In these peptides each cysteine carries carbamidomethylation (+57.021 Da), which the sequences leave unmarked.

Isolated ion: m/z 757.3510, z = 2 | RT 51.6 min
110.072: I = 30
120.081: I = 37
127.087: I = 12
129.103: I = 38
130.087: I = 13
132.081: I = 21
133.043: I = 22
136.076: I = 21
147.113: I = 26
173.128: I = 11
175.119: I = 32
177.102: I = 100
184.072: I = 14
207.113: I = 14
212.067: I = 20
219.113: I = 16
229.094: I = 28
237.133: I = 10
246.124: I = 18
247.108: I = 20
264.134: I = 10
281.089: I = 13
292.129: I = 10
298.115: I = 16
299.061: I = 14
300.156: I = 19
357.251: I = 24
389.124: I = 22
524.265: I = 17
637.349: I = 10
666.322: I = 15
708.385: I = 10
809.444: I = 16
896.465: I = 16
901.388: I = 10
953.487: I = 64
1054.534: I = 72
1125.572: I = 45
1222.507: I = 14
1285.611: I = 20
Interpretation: NNCATGSTALFMAR [99%]
Modifications: only the fixed ones; Elemental formula: C61H100N20O21S2; Calculated monoisotopic mass: 1512.6813 Da; Error: +4.0 ppm; Matched intensity: 44%; Bond coverage: 9 of 13; Protein match: Sterol carrier protein 2 (SCP2, P22307); Location: 92-105; Species: Homo sapiens; Precursor neutral mass: 1512.687 Da; Order taken from the database: S7-T8, F11-A13
Identified fragments: y10 = 1054.534, y9 = 953.487, y11 = 1125.572, Imm-F = 120.081, y1 = 175.119, b2 = 229.094, Imm-C(cam) = 133.043, b3 = 389.124, b2-NH3 = 212.067, y12 = 1285.611, y4 = 524.265, y8 = 896.465, y6 = 708.385, y5 = 637.349

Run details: The sample comes from Homo sapiens. The spectra were recorded with HCD fragmentation.